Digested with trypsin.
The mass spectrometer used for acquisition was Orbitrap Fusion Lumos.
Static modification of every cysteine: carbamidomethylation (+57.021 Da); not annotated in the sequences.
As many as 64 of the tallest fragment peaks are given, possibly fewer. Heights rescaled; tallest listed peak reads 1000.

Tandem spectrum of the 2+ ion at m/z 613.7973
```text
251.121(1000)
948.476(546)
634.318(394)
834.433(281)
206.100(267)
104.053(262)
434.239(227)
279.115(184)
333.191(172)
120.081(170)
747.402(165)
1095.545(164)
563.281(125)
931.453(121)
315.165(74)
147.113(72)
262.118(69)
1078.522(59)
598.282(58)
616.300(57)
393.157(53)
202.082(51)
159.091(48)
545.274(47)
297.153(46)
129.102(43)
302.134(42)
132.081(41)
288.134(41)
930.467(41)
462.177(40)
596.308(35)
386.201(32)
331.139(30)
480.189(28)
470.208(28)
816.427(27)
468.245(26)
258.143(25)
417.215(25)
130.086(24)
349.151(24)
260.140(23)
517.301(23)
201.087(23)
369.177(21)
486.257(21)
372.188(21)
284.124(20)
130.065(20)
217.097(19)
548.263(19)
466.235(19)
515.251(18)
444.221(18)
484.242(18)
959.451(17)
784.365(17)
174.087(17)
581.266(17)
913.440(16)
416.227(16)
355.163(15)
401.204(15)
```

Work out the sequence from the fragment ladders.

The precursor at m/z 613.7973, charge 2+, has a neutral mass of 1225.580 Da.

Beginning at water plus a proton (19.018), read the y ions from the C-terminus:
y1 147.113: +128.095 = K
y2 333.191: +186.078 = W
y3 434.239: +101.048 = T
y4 563.281: +129.042 = E
y5 634.318: +71.037 = A
y6 747.402: +113.084 = L/I
y7 834.433: +87.031 = S
y8 948.476: +114.043 = N
y9 1095.545: +147.069 = F
Between the last y ion and the whole peptide (MH+): 131.04 = M

Stepping through the b ions from the N-terminus, beginning from a proton (1.007):
b2 279.115: +278.108 = perhaps D + Y, or F + M (order unknown)
b3 393.157: +114.042 = N
b4 480.189: +87.032 = S

Peptide matched to the spectrum: MFNSIAETWK, computed mass 1225.580 Da. Telling L from I takes more than these masses.

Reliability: 0.99
Matched peaks: y1 147.113, y2 333.191, y3 434.239, y4 563.281, y5 634.318, y6 747.402, y7 834.433, y8 948.476, y9 1095.545, b2 279.115, b3 393.157, b4 480.189, y1-H2O 129.102, y1-NH3 130.086, y3-H2O 416.227, y3-NH3 417.215, y4-H2O 545.274, y7-H2O 816.427, y8-H2O 930.467, y8-NH3 931.453, y9-NH3 1078.522, b4-H2O 462.177, a2 251.121, int NS-CO 174.087, int AE 201.087, int NS 202.082, int TW-CO 260.140, int FN 262.118, int AET-H2O 284.124, int TW 288.134, int NSI-H2O 297.153, int AET 302.134, int NSI 315.165, int FNS-H2O 331.139, int FNS 349.151, int NSIA 386.201, int SIAE 401.204, immonium M 104.053, immonium F 120.081, immonium W 159.091